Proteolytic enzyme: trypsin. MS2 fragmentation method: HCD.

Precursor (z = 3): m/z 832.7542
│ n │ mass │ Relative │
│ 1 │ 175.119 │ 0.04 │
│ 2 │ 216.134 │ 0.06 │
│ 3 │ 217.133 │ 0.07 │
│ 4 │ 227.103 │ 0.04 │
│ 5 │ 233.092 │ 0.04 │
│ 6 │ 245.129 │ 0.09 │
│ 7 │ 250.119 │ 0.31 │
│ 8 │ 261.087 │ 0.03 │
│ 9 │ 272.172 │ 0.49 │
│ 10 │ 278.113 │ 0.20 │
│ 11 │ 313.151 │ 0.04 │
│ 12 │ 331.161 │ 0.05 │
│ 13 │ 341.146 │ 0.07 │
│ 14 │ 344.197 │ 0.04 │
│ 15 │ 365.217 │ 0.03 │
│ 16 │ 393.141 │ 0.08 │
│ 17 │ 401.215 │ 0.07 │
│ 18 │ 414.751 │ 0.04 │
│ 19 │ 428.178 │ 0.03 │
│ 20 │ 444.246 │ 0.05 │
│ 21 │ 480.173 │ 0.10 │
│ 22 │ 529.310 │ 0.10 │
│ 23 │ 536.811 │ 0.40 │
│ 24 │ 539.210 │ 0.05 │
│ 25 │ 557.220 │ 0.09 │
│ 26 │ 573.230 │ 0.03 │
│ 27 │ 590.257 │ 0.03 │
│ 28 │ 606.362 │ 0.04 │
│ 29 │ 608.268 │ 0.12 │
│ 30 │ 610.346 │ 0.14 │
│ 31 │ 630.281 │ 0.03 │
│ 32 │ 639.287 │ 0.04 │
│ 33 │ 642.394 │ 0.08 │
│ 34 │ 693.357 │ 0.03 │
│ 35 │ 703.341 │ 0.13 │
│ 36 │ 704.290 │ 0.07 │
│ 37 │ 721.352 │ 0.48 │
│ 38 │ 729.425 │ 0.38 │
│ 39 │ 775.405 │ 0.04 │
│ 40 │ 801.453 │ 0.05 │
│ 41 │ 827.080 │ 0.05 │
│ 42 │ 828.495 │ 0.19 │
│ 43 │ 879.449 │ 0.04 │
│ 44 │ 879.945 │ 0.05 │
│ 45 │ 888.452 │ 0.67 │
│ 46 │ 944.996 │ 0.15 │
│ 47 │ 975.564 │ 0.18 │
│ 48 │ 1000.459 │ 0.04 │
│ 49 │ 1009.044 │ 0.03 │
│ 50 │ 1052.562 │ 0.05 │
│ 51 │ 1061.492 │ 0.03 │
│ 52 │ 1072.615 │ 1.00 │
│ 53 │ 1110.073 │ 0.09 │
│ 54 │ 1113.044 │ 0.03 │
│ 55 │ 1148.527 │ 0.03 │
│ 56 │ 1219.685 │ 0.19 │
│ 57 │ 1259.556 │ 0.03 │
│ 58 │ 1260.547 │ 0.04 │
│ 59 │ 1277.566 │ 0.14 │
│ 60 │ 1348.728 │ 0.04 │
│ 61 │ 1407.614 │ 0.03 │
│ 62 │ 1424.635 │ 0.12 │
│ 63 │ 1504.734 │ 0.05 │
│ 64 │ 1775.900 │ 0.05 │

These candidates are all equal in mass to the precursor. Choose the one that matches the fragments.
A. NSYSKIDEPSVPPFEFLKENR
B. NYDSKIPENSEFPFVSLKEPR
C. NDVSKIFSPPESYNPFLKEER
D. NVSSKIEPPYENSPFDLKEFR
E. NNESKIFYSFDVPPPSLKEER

B, that is, NYDSKIPENSEFPFVSLKEPR.

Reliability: 99%
Fragment matches: {"y1 +R": 175.119, "y2 +P": 272.172, "y3 +E": 401.215, "y4 +K": 529.310, "y5 +L": 642.394, "y6 +S": 729.425, "y6²⁺": 365.217, "y7 +V": 828.495, "y7²⁺": 414.751, "y8 +F": 975.564, "y9 +P": 1072.615, "y9²⁺": 536.811, "y10 +F": 1219.685, "y10²⁺": 610.346, "y11 +E": 1348.728, "y13²⁺ +NS": 775.405, "y15 +PE": 1775.900, "y15²⁺": 888.452, "y16²⁺ +I": 944.996, "y17²⁺ +K": 1009.044, "y18²⁺ +S": 1052.562, "y19²⁺ +D": 1110.073, "b2 +NY": 278.113, "b3 +D": 393.141, "b4 +S": 480.173, "b5 +K": 608.268, "b6 +I": 721.352, "b9 +PEN": 1061.492, "b10 +S": 1148.527, "b11 +E": 1277.566, "b11²⁺": 639.287, "b12 +F": 1424.635, "b19²⁺": 1113.044, "y15-H2O²⁺": 879.449, "y15-NH3²⁺": 879.945, "b2-NH3": 261.087, "b5-H2O": 590.257, "b6-H2O": 703.341, "b11-H2O": 1259.556, "b11-NH3": 1260.547, "b11-H2O²⁺": 630.281, "b12-NH3": 1407.614, "a2": 250.119, "a6": 693.357, "precursor-NH3³⁺": 827.080, "internal SK": 216.134, "internal FP-CO": 217.133, "internal PE": 227.103, "internal FP": 245.129, "internal DSK-H2O": 313.151, "internal DSK": 331.161, "internal PEN": 341.146, "internal PFV": 344.197, "internal PENS": 428.178, "internal DSKI": 444.246, "internal PENSE": 557.220, "internal PENSEF": 704.290}